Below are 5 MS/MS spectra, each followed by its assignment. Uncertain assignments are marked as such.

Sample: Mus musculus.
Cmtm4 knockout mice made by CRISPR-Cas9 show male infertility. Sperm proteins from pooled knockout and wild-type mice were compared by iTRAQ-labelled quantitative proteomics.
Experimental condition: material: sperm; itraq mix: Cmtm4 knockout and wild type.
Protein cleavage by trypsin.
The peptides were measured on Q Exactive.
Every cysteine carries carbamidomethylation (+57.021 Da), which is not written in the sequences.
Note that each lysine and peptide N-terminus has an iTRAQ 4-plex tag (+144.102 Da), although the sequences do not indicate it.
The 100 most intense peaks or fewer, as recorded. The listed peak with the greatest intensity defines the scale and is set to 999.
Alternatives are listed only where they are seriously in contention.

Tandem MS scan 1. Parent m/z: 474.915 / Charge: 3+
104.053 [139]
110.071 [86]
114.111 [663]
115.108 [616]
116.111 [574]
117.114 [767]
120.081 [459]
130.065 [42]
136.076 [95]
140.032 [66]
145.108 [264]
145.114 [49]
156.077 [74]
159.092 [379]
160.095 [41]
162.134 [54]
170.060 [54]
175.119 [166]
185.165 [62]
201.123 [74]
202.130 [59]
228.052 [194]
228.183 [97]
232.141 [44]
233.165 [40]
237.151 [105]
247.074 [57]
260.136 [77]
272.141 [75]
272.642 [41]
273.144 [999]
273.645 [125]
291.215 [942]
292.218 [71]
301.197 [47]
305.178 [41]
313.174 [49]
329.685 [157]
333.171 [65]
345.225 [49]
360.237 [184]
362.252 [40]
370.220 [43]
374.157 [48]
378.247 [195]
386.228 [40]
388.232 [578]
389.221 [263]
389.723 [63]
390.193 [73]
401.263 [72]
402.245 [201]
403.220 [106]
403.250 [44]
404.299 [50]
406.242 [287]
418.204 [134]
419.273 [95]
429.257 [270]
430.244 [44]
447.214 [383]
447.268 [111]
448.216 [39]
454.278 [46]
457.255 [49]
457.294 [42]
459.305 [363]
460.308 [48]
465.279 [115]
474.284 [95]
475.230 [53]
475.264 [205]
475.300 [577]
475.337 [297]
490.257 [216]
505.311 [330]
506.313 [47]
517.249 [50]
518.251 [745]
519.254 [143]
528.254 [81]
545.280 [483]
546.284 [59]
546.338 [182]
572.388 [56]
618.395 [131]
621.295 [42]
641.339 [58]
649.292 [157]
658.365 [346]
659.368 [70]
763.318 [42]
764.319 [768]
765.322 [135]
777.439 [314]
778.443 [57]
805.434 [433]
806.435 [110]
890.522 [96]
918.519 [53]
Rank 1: GMGGAMDLVS(-18.01)SK 0.70; GMGGAMDLVSS(-18.01)K 0.20
Same sequence; the site is what is uncertain.
Marked peaks, taking the likeliest candidate:
- y1 +K, 291.215
- y2 +S, 378.247
- y3 +S(-18.01), 447.268
- y4 +V, 546.338
- b1 +G, 202.130
- b2 +M, 333.171
- b3 +G, 390.193
- b4 +G, 447.214
- b5 +A, 518.251
- b6 +M, 649.292
- b7 +D, 764.319
- y2-H2O, 360.237
- y3-H2O, 429.257
- y3-NH3, 430.244
- a2, 305.178
- a5, 490.257
- a6, 621.295
- imm(M), 104.053
- tag ion, 145.108
- reporter, 114.111
- reporter, 115.108
- reporter, 116.111
- reporter, 117.114
- y1 isotope, 292.218
- b4 isotope, 448.216
- b5 isotope, 519.254
- b7 isotope, 765.322

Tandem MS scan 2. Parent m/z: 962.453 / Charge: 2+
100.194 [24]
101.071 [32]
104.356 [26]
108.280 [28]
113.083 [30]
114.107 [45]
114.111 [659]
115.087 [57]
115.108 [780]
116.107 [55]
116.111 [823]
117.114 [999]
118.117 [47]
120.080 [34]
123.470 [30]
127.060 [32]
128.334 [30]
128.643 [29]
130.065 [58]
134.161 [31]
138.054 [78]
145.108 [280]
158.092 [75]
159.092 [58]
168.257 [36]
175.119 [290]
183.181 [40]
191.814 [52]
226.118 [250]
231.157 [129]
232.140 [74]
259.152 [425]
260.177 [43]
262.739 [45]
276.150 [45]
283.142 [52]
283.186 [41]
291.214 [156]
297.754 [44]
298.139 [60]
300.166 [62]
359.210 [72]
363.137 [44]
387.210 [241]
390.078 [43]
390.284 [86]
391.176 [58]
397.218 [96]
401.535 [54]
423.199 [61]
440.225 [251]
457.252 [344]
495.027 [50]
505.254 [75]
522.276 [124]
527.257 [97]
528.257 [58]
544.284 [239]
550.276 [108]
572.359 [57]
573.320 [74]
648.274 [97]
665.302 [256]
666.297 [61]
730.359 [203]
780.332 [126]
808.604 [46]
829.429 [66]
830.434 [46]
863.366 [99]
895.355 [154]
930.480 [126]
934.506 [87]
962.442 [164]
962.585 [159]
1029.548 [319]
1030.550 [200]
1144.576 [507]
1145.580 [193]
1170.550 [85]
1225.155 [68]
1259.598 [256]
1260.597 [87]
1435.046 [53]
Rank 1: NQYDN(+0.98)DVTVWSPQGR 0.99
Protein: Proteasome subunit alpha type-1 (Psma1, Q9R1P4)
Marked peaks:
- y1 +R, 175.119
- y2 +G, 232.140
- y4 +PQ, 457.252
- y5 +S, 544.284
- y6 +W, 730.359
- y7 +V, 829.429
- y8 +T, 930.480
- y9 +V, 1029.548
- y10 +D, 1144.576
- y11 +N(+0.98), 1259.598
- b1 +N, 259.152
- b2 +Q, 387.210
- b3 +Y, 550.276
- b4 +D, 665.302
- b5 +N(+0.98), 780.332
- b6 +D, 895.355
- y1-NH3, 158.092
- y4-NH3, 440.225
- y5-NH3, 527.257
- b4-NH3, 648.274
- a1, 231.157
- a3, 522.276
- internal-PQ, 226.118
- internal-PQG, 283.142
- imm(Q), 101.071
- imm(W), 159.092
- tag ion, 145.108
- reporter, 114.107
- reporter, 114.111
- reporter, 115.108
- reporter, 116.107
- reporter, 116.111
- reporter, 117.114
- reporter isotope, 118.117
- y5-NH3 isotope, 528.257
- y7 isotope, 830.434
- y9 isotope, 1030.550
- y10 isotope, 1145.580
- y11 isotope, 1260.597

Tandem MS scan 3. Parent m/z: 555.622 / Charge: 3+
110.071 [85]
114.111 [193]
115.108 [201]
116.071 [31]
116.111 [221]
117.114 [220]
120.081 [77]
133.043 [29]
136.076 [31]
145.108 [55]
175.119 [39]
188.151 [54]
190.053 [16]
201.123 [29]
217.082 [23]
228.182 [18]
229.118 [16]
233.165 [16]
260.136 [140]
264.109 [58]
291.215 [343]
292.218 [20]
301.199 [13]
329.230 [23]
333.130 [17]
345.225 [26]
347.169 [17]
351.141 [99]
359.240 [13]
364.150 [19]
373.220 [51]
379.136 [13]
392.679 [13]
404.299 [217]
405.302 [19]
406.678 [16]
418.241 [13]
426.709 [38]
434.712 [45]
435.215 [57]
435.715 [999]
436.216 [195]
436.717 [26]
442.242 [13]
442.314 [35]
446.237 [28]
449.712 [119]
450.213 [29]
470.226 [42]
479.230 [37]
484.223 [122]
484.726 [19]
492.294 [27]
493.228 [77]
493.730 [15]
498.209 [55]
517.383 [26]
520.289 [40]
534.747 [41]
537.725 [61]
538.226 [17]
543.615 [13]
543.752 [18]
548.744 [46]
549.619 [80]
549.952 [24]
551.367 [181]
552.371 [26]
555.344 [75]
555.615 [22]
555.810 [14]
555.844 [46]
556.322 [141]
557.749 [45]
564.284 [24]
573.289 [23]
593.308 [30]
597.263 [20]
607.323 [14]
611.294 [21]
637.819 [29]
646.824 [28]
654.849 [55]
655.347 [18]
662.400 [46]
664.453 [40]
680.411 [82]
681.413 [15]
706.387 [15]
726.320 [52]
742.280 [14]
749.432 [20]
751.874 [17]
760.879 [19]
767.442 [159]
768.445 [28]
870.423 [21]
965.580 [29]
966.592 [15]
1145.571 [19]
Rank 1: DLFSD(-18.01)GHSEFLK 0.75; DLFS(-18.01)DGHSEFLK 0.10; anything else 0.15
Same sequence; the site is what is uncertain.
Protein: Protein disulfide-isomerase A3 (Pdia3, P27773)
Marked peaks, taking the likeliest candidate:
- y1 +K, 291.215
- y2 +L, 404.299
- y3 +F, 551.367
- y4 +E, 680.411
- y5 +S, 767.442
- y9, 1145.571
- y9++, 573.289
- y10++ +F, 646.824
- b1 +D, 260.136
- b2 +L, 373.220
- b3 +F, 520.289
- b4 +S, 607.323
- b7++ +D(-18.01)GH, 449.712
- b8++ +S, 493.228
- b9++ +E, 557.749
- y4-H2O, 662.400
- y5-H2O, 749.432
- y9-H2O++, 564.284
- y10-H2O++, 637.819
- b8-H2O++, 484.223
- b9-H2O++, 548.744
- a2, 345.225
- a3, 492.294
- parent-H2O+++, 549.619
- internal-SE, 217.082
- internal-SEF, 364.150
- internal-SD(-18.01)GH, 379.136
- imm(H), 110.071
- imm(F), 120.081
- tag ion, 145.108
- reporter, 114.111
- reporter, 115.108
- reporter, 116.111
- reporter, 117.114
- y1 isotope, 292.218
- y2 isotope, 405.302
- b7++ isotope, 450.213
- b8-H2O++ isotope, 484.726
- b8++ isotope, 493.730
- parent-H2O+++ isotope, 549.952
- y3 isotope, 552.371
- y4 isotope, 681.413
- y5 isotope, 768.445

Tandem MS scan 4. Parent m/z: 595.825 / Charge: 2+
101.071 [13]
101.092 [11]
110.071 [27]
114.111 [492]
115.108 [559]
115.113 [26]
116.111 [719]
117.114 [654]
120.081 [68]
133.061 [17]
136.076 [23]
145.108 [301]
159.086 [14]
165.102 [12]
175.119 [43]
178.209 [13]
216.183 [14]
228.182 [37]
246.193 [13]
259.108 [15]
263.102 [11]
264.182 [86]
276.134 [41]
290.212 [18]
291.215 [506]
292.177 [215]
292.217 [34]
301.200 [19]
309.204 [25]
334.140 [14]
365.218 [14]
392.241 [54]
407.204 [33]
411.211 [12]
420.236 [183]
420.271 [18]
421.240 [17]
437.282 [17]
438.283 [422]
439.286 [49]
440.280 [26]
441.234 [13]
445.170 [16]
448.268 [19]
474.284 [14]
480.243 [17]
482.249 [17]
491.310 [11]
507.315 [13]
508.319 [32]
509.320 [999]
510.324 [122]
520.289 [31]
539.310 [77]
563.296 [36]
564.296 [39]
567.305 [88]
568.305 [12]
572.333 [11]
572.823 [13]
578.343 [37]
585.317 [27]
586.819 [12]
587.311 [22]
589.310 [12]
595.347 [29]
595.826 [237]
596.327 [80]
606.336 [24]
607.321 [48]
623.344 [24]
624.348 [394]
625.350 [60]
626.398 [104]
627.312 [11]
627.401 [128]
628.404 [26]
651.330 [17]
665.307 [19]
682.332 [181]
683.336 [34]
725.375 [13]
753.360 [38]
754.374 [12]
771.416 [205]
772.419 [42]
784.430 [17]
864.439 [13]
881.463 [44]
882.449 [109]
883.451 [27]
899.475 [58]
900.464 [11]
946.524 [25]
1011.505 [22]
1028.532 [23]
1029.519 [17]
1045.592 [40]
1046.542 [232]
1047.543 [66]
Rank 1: FQFN(+0.98)AFK 0.99
Protein: CUB and zona pellucida-like domain-containing protein 1 (Cuzd1, P70412)
Marked peaks:
- y1 +K, 291.215
- y2 +F, 438.283
- y3 +A, 509.320
- y4 +N(+0.98), 624.348
- y5 +F, 771.416
- y6 +Q, 899.475
- b1 +F, 292.177
- b2 +Q, 420.236
- b3 +F, 567.305
- b4 +N(+0.98), 682.332
- y2-H2O, 420.271
- y3-H2O, 491.310
- y4-H2O, 606.336
- y4-NH3, 607.321
- y6-NH3, 882.449
- b4-NH3, 665.307
- a1, 264.182
- a2, 392.241
- a3, 539.310
- parent-H2O++, 586.819
- parent-NH3++, 587.311
- parent++, 595.826
- internal-FN(+0.98), 263.102
- internal-QF, 276.134
- internal-FN(+0.98)A, 334.140
- imm(Q), 101.071
- imm(F), 120.081
- tag ion, 145.108
- reporter, 114.111
- reporter, 115.108
- reporter, 115.113
- reporter, 116.111
- reporter, 117.114
- y1 isotope, 292.217
- b2 isotope, 421.240
- y2 isotope, 439.286
- y3 isotope, 510.324
- b3 isotope, 568.305
- parent++ isotope, 596.327
- y4 isotope, 625.350
- b4 isotope, 683.336
- y5 isotope, 772.419
- y6-NH3 isotope, 883.451

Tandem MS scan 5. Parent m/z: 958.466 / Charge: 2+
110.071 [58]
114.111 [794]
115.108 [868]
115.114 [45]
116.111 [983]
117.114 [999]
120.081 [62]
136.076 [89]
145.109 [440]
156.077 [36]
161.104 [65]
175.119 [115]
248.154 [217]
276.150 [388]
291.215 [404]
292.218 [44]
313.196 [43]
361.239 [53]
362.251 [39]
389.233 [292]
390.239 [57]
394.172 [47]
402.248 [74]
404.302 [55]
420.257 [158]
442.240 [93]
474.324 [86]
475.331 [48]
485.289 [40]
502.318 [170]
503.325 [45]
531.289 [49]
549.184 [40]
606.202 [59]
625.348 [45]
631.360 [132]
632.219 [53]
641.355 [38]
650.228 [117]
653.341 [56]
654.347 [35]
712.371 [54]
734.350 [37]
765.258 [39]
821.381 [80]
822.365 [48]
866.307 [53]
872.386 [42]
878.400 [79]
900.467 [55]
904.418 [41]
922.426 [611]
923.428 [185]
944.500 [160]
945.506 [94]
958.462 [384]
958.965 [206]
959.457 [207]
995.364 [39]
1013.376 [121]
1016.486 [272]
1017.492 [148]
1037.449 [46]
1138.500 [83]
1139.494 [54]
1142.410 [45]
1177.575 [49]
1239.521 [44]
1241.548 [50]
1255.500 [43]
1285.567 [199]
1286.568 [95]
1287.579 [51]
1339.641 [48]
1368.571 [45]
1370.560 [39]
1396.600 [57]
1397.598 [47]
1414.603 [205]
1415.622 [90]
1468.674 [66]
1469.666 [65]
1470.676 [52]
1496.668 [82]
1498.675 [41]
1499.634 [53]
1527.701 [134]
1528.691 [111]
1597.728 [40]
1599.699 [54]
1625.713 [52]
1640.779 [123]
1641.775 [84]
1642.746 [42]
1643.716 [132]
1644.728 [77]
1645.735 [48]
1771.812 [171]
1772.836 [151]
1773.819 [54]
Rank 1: MLLEFTDTSYEEK with a sodium ion in place of a proton (+21.982 Da) (unlocalised) 0.90
Protein: Glutathione S-transferase Mu 5 (Gstm5, P48774)
Marked peaks:
- y1 +K, 291.215
- y2 +E, 420.257
- y4 +YE(+21.98), 734.350
- y5 +S, 821.381
- y6 +T, 922.426
- y7 +D, 1037.449
- y8 +T, 1138.500
- y9 +F, 1285.567
- y10 +E, 1414.603
- y11 +L, 1527.701
- y12 +L, 1640.779
- b1 +M, 276.150
- b2 +L, 389.233
- b3 +L, 502.318
- b4 +E, 631.360
- b11, 1496.668
- b12 +E, 1625.713
- y2-H2O, 402.248
- y6-H2O, 904.418
- y10-H2O, 1396.600
- a1, 248.154
- a2, 361.239
- a3, 474.324
- a11, 1468.674
- a12, 1597.728
- parent++, 958.462
- imm(F), 120.081
- imm(Y), 136.076
- tag ion, 145.109
- reporter, 114.111
- reporter, 115.108
- reporter, 115.114
- reporter, 116.111
- reporter, 117.114
- y1 isotope, 292.218
- b2 isotope, 390.239
- a3 isotope, 475.331
- b3 isotope, 503.325
- y6 isotope, 923.428
- parent++ isotope, 958.965
- y8 isotope, 1139.494
- y9 isotope, 1286.568
- y9 2nd isotope, 1287.579
- y10-H2O isotope, 1397.598
- a11 isotope, 1469.666
- a11 2nd isotope, 1470.676
- y12 isotope, 1641.775